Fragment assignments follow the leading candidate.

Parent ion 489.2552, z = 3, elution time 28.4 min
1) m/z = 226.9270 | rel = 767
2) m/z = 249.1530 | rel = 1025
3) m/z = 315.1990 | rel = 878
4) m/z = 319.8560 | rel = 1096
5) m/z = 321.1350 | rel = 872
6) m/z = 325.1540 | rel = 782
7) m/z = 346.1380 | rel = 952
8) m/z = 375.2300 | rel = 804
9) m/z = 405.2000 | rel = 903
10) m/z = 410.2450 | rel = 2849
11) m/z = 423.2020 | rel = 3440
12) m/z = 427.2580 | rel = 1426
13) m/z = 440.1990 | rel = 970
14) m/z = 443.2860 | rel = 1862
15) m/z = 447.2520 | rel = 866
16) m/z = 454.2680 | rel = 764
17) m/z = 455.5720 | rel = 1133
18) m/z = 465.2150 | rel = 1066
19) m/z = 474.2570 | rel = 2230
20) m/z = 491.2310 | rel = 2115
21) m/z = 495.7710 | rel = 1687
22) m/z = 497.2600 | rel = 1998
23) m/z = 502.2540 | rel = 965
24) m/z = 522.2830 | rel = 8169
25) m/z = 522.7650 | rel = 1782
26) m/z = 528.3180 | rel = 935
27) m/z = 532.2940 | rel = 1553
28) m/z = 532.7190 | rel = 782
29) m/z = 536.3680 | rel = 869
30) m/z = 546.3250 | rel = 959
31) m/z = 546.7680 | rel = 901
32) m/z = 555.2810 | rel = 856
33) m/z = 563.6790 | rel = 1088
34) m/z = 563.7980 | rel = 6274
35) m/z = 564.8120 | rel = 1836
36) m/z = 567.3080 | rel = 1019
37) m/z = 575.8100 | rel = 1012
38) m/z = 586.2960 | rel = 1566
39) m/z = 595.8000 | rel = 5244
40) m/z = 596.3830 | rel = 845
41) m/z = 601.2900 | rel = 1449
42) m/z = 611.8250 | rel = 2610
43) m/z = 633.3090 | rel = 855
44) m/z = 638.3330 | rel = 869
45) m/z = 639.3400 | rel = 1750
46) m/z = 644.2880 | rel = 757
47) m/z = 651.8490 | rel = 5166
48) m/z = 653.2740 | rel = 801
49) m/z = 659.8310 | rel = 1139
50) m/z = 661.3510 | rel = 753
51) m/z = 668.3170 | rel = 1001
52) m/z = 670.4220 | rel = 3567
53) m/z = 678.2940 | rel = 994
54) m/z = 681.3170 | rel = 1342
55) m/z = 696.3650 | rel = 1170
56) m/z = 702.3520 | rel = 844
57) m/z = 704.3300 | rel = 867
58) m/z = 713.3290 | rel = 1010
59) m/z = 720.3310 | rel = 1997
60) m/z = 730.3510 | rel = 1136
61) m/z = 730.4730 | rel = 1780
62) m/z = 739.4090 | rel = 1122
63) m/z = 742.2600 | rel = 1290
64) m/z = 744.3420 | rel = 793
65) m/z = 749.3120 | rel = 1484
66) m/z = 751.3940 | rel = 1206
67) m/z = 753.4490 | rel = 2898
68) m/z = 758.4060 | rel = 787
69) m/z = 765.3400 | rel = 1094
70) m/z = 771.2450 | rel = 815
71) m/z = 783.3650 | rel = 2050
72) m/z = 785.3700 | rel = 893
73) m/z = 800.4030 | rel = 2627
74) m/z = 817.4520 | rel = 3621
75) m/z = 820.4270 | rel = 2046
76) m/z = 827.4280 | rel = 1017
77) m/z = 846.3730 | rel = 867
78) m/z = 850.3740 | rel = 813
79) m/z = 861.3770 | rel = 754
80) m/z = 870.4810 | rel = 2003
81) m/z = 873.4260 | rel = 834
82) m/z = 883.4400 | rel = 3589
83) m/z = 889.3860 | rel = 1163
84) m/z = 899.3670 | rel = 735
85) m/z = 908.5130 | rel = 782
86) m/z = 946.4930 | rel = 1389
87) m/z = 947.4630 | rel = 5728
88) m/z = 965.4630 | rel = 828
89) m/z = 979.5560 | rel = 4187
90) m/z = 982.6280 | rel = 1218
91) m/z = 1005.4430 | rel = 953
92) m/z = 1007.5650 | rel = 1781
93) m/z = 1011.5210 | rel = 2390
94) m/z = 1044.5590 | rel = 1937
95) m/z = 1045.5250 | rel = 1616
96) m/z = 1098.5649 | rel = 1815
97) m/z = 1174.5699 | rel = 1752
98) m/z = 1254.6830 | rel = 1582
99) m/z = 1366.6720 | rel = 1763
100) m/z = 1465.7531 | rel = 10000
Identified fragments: {"y(3)+ +APK": 315.1990, "y(4)+ +K": 443.2860, "y(6)+ +NI": 670.4220, "y(7)+ +M(+15.99)": 817.4520, "y(8)+ +E": 946.4930, "y(9)++ +P": 522.2830, "y(10)++ +M(+15.99)": 595.8000, "y(11)++ +K": 659.8310, "b(3)+ +FKM(+15.99)": 423.2020, "b(5)++ +PE": 325.1540, "y(9)-CH4SO+": 979.5560, "y(10)-CH4SO++": 563.7980, "y(11)-CH4SO+": 1254.6830, "b(3)-H2O+": 405.2000, "b(4)-H2O+": 502.2540, "b(7)-CH4SO+": 846.3730, "b(8)-H2O+": 1005.4430, "parent+": 1465.7531}
Candidate: FKM(+15.99)PEM(+15.99)NIKAPK
Chance of being right: 99%
Chemical formula: C65H108N16O18S2; Calculated monoisotopic mass: 1464.7469 Da; Error: -2.1 ppm; Cleavages seen: 8 of 11; Taxon: Homo sapiens; Precursor neutral mass: 1464.744 Da

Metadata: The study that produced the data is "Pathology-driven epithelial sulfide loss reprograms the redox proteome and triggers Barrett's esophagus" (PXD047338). Sample organism: Homo sapiens. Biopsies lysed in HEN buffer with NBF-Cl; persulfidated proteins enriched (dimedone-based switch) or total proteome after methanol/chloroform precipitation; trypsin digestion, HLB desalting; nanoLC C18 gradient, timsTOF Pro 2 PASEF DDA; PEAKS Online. Conditions of this sample: material: esophageal biopsy. Digestion enzyme: trypsin. MS instrument: timsTOF Pro 2.